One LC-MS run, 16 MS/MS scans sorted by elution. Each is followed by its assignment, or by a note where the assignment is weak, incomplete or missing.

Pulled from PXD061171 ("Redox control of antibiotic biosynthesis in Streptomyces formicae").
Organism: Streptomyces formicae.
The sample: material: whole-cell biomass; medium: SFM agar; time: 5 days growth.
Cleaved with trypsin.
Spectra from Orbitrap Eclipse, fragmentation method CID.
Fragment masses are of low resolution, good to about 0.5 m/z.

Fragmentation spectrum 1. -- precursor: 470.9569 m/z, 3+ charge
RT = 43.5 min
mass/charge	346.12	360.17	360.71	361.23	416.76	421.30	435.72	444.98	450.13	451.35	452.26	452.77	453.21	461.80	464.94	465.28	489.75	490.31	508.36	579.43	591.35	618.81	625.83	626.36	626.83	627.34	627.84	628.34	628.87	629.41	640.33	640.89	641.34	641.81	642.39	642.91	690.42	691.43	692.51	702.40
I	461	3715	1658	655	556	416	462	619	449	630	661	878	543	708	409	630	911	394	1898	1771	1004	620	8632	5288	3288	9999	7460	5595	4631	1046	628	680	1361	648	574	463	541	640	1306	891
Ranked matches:
1) (tmtpro)-REEIAGK(tmtpro) - 0.80
Annotation:
b3++ 360.17
b4++ 416.76
y1+ 451.35
b5++ 452.26
y2+ 508.36
y3+ 579.43
a3+ 691.43
y4+ 692.51
b3-NH3+ 702.40

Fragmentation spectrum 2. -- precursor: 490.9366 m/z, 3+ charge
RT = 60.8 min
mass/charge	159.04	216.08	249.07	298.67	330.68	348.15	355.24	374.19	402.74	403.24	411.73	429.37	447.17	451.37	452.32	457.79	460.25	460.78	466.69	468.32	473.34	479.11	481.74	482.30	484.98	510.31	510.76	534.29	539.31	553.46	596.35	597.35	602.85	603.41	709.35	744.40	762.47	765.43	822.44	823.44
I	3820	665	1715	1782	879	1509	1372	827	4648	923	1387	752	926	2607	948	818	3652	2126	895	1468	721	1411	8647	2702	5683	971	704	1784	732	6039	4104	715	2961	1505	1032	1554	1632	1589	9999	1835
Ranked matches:
1) EHVWPLIGAGHVR - 0.99
Annotation:
Imm-W 159.04
b2-H2O+ 249.07
y6++ 298.67
b3-H2O+ 348.15
y7++ 355.24
y8++ 411.73
b7-H2O++ 429.37
b8-H2O++ 457.79
y9++ 460.25
b8++ 466.69
y4+ 468.32
precursor-H2O+++ 484.98
b4-H2O+ 534.29
y5+ 539.31
y10++ 553.46
y6+ 596.35
y6+ M+1 597.35
y11++ 602.85
y7+ 709.35
b6-H2O+ 744.40
b6+ 762.47
y8+ 822.44
y8+ M+1 823.44

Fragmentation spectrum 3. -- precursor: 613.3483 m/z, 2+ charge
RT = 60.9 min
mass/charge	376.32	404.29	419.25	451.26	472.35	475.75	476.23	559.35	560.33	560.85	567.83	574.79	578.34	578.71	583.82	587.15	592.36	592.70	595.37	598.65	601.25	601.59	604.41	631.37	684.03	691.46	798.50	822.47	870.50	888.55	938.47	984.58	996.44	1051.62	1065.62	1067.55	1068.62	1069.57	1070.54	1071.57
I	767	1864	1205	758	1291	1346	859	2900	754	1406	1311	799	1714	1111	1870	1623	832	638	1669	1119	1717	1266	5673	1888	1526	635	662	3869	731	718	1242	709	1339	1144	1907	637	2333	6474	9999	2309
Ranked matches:
1) (tmtpro)-VSLSC(cam)SLR - 0.95
Annotation:
a1+ 376.32
b1+ 404.29
b4+ 691.46
y7+ 822.47
b6+ 938.47
b7+ 1051.62

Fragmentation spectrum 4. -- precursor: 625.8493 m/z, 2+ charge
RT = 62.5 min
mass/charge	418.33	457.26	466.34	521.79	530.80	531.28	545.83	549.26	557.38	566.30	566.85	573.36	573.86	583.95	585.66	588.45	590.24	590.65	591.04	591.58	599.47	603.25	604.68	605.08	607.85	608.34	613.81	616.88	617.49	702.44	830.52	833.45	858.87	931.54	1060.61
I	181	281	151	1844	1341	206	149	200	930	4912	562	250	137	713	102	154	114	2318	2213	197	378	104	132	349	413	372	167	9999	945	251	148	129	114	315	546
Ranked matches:
1) (tmtpro)-IGLNAGTEAT - 0.95
Annotation:
b1+ 418.33
b2-H2O+ 457.26
y6-H2O+ 531.28
y6+ 549.26
b3+ 588.45
precursor-H2O++ 616.88
b4+ 702.44
b6+ 830.52
b7+ 931.54
b8+ 1060.61

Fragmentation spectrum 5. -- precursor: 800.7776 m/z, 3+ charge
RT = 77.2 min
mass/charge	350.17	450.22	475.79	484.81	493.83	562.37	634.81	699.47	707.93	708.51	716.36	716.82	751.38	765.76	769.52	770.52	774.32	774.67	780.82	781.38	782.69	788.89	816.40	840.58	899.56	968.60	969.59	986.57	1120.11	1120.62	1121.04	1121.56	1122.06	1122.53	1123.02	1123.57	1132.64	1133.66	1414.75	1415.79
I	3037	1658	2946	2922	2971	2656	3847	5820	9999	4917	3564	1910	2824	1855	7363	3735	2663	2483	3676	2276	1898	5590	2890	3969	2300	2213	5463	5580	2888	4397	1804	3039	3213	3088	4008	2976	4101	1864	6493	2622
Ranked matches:
1) (tmtpro)-LSGHVTSPGQYEAPLGITLR - 0.90
Annotation:
b4++ 350.17
b6++ 450.22
b7++ 493.83
b3+ 562.37
b10++ 634.81
b4+ 699.47
y13++ 707.93
b11++ 716.36
y14++ 751.38
y7+ 769.52
y7+ M+1 770.52
b12++ 780.82
b13++ 816.40
y8+ 840.58
b6+ 899.56
b7-H2O+ 968.60
y9+ 969.59
b7+ 986.57
y10+ 1132.64
y10+ M+1 1133.66
y13+ 1414.75
y13+ M+1 1415.79

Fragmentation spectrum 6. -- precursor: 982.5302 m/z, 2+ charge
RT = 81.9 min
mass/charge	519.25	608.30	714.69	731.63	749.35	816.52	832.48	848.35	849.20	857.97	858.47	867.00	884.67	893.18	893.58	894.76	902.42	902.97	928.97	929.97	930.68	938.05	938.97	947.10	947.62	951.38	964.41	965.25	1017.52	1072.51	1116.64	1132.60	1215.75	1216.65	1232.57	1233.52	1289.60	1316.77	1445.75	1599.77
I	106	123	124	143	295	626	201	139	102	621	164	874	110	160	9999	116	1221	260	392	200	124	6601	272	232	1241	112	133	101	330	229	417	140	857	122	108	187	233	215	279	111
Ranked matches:
1) (tmtpro)-VVDITGQVVTEDATAAA - 0.90
Annotation:
y6+ 519.25
y8+ 749.35
b5+ 832.48
y10+ 947.62
b7+ 1017.52
b8+ 1116.64
b9+ 1215.75
b10+ 1316.77
b11+ 1445.75

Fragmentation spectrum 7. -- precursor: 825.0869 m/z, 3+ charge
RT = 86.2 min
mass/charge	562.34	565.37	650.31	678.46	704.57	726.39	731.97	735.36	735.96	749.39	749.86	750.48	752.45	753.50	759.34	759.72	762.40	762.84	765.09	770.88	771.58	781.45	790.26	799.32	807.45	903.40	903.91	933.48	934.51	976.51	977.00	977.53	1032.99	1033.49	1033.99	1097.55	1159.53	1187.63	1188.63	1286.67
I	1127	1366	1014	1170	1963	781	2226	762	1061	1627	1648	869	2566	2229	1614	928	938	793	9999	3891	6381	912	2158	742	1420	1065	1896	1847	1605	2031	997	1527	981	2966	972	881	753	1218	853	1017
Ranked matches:
1) (tmtpro)-SEIFTTAEDNQPSVQIQVY - 0.60
Annotation:
y5+ 650.31
y6+ 749.39
b11++ 770.88
b4+ 781.45
b14-H2O++ 903.40
y8+ 933.48
b15++ 976.51
b16++ 1033.49

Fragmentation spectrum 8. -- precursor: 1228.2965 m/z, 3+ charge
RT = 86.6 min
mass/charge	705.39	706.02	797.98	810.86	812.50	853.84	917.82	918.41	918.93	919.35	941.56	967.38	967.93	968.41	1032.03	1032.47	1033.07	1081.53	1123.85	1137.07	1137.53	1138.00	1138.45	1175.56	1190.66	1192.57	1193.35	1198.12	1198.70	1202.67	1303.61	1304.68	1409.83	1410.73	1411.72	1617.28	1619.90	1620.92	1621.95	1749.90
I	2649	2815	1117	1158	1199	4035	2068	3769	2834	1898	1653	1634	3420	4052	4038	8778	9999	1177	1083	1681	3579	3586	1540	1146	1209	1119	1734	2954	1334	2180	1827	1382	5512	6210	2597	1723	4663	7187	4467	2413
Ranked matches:
1) (tmtpro)-QSGGHGQYAIC(cam)EIEVEPLPGGSGIEFVDK(tmtpro) with an M+1 precursor - 0.90
Annotation:
y11++ 705.39
y4+ 812.50
b13++ 853.84
b14++ 918.41
y5+ 941.56
b15++ 967.93
b16++ 1032.47
b18++ 1137.53
b9+ 1190.66
y8+ 1198.70
b10+ 1303.61
b10+ M+1 1304.68
y11+ 1409.83
y13+ 1619.90

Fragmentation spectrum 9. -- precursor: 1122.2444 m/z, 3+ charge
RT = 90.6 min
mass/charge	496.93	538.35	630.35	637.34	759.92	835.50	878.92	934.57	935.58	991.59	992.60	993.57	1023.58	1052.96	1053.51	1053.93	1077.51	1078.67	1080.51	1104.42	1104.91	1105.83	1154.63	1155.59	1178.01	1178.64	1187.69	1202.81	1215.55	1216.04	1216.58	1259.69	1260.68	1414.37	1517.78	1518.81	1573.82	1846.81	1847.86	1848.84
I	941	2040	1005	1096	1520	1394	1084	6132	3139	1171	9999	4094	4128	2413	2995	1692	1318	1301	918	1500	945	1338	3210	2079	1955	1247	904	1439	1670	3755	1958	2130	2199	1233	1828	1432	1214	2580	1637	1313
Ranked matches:
1) (tmtpro)-VGFNLVGYGC(cam)TTC(cam)IGNSGPLPEEVSK(tmtpro) with an M+1 precursor - 0.50
2) (tmtpro)-VGFNLVGYGC(cam)TTC(cam)IGN(deam)SGPLPEEVSK(tmtpro) - 0.35
Deamidation and a 13C precursor both add about 1 Da.
Annotation for the leading candidate:
y6++ 496.93
y2+ 538.35
y9++ 630.35
y3+ 637.34
b5+ 835.50
b6+ 934.57
b6+ M+1 935.58
b7+ 991.59
y6+ 992.60
y6+ M+1 993.57
b17++ 1053.51
y17++ 1077.51
y18++ or y7+ 1105.83
b8+ 1154.63
b8+ M+1 1155.59
y8+ 1202.81
y20++ 1216.04
y9+ 1259.69
y12+ 1517.78
y12+ M+1 1518.81
b12+ 1573.82
b14+ 1846.81
b14+ M+1 1847.86

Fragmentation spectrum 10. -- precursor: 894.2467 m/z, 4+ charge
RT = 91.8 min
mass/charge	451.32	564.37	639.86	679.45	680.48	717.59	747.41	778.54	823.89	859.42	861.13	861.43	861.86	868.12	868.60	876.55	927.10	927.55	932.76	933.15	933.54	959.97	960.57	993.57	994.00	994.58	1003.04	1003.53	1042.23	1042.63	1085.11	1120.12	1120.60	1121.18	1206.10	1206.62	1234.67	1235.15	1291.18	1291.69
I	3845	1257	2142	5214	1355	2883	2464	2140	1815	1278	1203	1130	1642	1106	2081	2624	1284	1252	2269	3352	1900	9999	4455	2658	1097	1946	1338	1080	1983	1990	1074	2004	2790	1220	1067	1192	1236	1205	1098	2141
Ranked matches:
1) (tmtpro)-K(tmtpro)QTAGAISYFELSYAGDGINTVDLK(tmtpro) - 0.90
Annotation:
y1+ 451.32
y2+ 564.37
b7++ or y9++ 639.86
y3+ 679.45
y3+ M+1 680.48
y4+ 778.54
b12++ 959.97
y6+ 993.57
b13++ 1003.04
b15++ 1120.60
b17++ 1206.62
b18++ 1234.67
b19++ 1291.69

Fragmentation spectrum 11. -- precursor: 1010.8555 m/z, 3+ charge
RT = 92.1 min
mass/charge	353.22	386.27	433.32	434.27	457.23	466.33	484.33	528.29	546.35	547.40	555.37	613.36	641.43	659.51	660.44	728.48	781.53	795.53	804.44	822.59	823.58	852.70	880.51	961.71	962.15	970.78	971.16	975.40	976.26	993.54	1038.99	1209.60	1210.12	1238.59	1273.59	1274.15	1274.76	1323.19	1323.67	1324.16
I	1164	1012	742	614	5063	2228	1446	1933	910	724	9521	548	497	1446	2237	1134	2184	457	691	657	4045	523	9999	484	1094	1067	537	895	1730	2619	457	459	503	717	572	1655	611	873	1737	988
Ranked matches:
1) (tmtpro)-ADVTLN(deam)GTTQNDIDLAELDLGAVGPGR - 0.40
2) (tmtpro)-ADVTLNGTTQN(deam)DIDLAELDLGAVGPGR - 0.10
Same sequence; the site is what is uncertain.
Annotation for the leading candidate:
y4+ 386.27
y7+ 613.36
b5+ 804.44
y9-H2O+ 823.58
b17++ 1038.99
b20++ 1209.60
b22++ 1273.59
b23++ 1323.67

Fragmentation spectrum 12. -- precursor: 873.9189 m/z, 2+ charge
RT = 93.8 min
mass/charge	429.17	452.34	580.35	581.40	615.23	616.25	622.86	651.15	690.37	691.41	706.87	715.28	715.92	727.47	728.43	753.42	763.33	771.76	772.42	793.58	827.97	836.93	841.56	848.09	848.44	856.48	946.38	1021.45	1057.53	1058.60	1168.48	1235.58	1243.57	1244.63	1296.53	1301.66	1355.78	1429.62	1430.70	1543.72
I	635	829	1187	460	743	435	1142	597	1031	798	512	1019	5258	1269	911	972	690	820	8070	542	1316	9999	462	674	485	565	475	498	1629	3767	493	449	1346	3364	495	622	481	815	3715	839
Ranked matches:
1) (tmtpro)-FQFGGSEWGELEG - 0.90
Annotation:
y4-H2O+ 429.17
b1+ 452.34
b2+ 580.35
b2+ M+1 581.40
y6+ 690.37
b3+ 727.47
b5+ 841.56
b7+ 1057.53
b8+ 1243.57
b10+ 1429.62

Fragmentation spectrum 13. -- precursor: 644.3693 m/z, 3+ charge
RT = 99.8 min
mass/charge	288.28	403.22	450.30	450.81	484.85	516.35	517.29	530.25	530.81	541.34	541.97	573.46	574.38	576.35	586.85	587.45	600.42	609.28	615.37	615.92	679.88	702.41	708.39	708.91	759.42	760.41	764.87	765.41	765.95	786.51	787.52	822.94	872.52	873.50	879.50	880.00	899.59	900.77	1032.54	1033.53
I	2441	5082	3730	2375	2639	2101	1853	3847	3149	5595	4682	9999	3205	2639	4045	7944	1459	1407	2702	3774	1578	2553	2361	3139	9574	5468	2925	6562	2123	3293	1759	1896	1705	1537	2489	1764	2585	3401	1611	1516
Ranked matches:
1) (tmtpro)-GLTPILC(cam)IGEGLDIR - 0.99
Annotation:
y2+ 288.28
y3+ 403.22
y4+ 516.35
b7++ 530.25
y10++ or y5+ 573.46
b3+ 576.35
b8++ 586.85
b9++ 615.37
b10++ 679.88
y6+ 702.41
b11++ 708.39
y7+ 759.42
y7+ M+1 760.41
b12++ 765.41
b5+ 786.51
b5+ M+1 787.52
b13++ 822.94
y8+ 872.52
b6+ 899.59
y9+ 1032.54

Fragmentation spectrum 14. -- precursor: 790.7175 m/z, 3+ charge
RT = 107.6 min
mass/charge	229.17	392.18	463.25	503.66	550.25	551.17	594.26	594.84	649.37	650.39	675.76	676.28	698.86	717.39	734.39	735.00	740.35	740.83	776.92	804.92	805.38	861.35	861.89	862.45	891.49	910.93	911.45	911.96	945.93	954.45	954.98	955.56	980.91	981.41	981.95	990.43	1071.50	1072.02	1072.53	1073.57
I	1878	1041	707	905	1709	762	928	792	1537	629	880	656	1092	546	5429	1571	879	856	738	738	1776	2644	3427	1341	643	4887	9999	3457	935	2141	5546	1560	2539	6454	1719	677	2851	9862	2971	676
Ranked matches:
1) (tmtpro)-SAAEMTEYYEELVSAYPL - 0.90
Annotation:
y2+ 229.17
y3+ or b1+ 392.18
y5+ 550.25
y5+ M+1 551.17
b8++ 594.26
y6+ 649.37
y6+ M+1 650.39
b9++ 675.76
b10++ 740.35
b11++ 804.92
b12++ 861.89
y8+ 891.49
b13++ 910.93
b14++ 954.45
b15-H2O++ or y17-H2O++ 980.91
b16++ 1071.50

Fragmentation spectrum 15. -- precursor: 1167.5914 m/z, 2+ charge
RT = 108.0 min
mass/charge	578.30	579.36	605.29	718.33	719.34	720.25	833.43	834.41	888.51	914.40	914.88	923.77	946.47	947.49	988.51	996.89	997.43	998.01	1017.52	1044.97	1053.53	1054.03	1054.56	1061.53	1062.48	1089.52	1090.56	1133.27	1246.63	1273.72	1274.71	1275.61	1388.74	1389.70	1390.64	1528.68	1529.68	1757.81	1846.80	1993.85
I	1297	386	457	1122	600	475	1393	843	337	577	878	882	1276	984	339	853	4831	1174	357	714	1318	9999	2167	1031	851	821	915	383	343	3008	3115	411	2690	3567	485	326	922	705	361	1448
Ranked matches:
1) (tmtpro)-C(cam)LPGGGGWALDPSDSAFLPL - 0.60
Annotation:
b2+ 578.30
b2+ M+1 579.36
y9+ 946.47
y9+ M+1 947.49
y10+ 1061.53
y10+ M+1 1062.48
b8+ 1089.52
b10+ 1273.72
b11+ 1388.74
b15-NH3+ 1757.81

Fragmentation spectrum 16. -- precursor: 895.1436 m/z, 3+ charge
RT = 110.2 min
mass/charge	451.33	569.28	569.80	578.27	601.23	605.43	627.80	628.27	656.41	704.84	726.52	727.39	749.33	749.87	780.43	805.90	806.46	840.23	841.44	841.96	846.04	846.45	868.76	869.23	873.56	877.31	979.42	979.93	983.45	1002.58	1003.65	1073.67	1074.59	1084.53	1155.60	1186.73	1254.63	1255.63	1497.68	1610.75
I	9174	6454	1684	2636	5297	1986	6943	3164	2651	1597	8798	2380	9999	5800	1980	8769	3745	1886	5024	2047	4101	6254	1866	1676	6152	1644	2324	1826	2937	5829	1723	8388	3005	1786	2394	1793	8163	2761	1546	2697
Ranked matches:
1) M(ox)APEAAVAIVADVADGLAAAHAAGIVHR - 0.70
2) (tmtpro)-VVDINFYPTEQAGRSNARWR - 0.10
The fragments do not clearly separate these candidates.
Annotation for the leading candidate:
b6-H2O+ 569.28
b12++ 578.27
y19+++ 605.43
b13++ 627.80
b16++ 749.33
b17++ 805.90
b18++ 841.44
y27+++ 846.45
b19++ 877.31
y10+ 1002.58
y10+ M+1 1003.65
y11+ 1073.67
y11+ M+1 1074.59
y23++ 1084.53
b12+ 1155.60
y12+ 1186.73
b13+ 1254.63
b13+ M+1 1255.63
b16+ 1497.68
b17+ 1610.75